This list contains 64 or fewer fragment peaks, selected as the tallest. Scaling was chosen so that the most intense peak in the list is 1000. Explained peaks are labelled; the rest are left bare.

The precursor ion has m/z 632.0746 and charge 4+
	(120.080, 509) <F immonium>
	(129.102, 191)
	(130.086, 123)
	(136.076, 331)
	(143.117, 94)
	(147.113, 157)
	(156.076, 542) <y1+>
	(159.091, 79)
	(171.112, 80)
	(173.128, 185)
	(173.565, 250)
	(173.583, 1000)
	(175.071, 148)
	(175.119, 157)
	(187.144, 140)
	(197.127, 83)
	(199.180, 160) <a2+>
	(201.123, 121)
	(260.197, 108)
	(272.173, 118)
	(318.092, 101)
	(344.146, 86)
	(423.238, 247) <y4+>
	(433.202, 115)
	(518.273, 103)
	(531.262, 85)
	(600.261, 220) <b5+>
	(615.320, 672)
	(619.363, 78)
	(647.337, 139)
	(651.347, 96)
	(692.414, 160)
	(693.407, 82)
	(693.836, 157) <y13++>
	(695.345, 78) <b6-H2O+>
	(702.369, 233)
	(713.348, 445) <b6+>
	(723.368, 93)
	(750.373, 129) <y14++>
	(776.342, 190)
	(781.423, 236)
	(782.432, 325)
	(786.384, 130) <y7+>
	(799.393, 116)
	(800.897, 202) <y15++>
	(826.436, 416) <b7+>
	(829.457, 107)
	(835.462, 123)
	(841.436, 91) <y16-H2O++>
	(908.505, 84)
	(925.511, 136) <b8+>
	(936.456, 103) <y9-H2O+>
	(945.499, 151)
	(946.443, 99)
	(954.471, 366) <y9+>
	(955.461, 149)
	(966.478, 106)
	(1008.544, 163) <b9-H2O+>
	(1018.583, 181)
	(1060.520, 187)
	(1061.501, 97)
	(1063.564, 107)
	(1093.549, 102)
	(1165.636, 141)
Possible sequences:
1. LLSHC[Methylthio]LLVTLASHHPADFTPAVH [0.90]
Calculated mass: 2524.2719 Da | Error: -1.0 ppm | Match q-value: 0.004

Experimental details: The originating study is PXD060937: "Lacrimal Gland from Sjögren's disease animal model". Derived from Mus musculus. Recorded for this sample: material: lacrimal gland; strain: BALB/c; health: healthy control; time: 38 weeks of age; extract: urea lysate, S-Trap tryptic digest. Enzyme: trypsin. The peptide ions were fragmented by HCD; the mass spectrometer was Orbitrap Fusion ETD.